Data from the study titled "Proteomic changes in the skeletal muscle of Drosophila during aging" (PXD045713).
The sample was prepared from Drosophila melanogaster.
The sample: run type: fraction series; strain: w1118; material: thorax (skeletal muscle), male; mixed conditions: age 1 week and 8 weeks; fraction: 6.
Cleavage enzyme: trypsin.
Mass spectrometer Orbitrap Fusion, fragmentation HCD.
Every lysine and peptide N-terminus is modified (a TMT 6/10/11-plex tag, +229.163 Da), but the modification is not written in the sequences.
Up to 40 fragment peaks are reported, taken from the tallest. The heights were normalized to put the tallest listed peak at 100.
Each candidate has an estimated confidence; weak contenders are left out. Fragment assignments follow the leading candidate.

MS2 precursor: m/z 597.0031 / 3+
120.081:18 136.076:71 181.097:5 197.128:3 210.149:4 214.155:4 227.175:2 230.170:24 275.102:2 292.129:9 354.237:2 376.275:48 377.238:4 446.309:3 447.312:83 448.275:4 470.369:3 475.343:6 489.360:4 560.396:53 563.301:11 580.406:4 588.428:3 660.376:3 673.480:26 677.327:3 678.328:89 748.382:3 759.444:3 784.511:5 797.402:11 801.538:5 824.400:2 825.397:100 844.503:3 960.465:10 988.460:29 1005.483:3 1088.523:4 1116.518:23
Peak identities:
376.275: y1 +K
447.312: y2 +A
560.396: y3 +L
673.480: y4 +L
801.538: y5 +Q
377.238: b1 +F
448.275: b2 +A
563.301: b3 +D
678.328: b4 +D
825.397: b5 +F
988.460: b6 +Y
1116.518: b7 +Q
784.511: y5-NH3
797.402: a5
960.465: a6
1088.523: a7
227.175: int LL
292.129: int YQ
120.081: Imm-F
136.076: Imm-Y
230.170: whole tag
Interpretation: FADDFYQLLAK
Posterior probability: 99%
Error: +0.6 ppm | Matched intensity: 91% | Bond coverage: 10 of 10 | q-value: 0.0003 | Residues the ladder does not order: none